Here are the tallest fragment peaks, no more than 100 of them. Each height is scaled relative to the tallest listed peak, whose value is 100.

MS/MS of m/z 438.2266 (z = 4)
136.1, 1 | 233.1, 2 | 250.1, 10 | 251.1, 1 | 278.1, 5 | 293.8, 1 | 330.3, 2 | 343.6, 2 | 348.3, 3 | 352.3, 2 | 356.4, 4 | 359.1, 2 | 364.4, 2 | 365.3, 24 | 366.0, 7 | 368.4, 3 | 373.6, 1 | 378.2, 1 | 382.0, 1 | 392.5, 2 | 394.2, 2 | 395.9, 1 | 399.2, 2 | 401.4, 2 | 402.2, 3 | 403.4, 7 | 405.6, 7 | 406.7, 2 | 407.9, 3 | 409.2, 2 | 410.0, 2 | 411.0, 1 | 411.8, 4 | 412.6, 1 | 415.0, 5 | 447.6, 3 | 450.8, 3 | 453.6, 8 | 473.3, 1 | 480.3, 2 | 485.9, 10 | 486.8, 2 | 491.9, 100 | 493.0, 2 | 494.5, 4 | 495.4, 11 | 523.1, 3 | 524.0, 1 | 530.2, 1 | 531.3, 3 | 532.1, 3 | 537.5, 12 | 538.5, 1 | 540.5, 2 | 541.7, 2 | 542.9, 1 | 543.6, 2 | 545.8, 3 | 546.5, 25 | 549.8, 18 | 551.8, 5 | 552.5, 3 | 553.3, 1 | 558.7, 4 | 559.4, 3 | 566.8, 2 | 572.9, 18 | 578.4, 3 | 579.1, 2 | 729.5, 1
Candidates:
1) NYDRVNC[Carbamidomethyl]VGLFHKK | confident, 99%
Mods: carbamidomethylation on C7 | Elemental formula: C77H120N24O21S | Calculated mass: 1748.8781 Da | Share of listed intensity explained: 40% | Bond coverage: 4 of 13 | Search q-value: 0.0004 | Precursor neutral mass: 1748.877 Da
Ions assigned:
| m/z | ion |
|---|---|
| 491.9 | y(12)^3 |
| 365.3 | y(6)^2 or a(3) |
| 250.1 | a(2) |
| 415.0 | y(7)^2 |
| 551.8 | y(9)^2 |
| 278.1 | b(2) |
| 559.4 | y(4) |
| 394.2 | y(3)-H2O |

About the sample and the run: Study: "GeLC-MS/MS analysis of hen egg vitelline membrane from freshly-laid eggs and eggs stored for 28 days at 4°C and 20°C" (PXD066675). The sample was sourced from Gallus gallus. Recorded for this sample: strain: Lohmann Tradition laying hens; material: egg vitelline membrane; time: 0 days (freshly laid); treatment: none (freshly laid). Proteins were subjected to digestion with trypsin. Note that the instrument was LTQ Orbitrap Velos. Fragment m/z values are accurate only to about 0.5.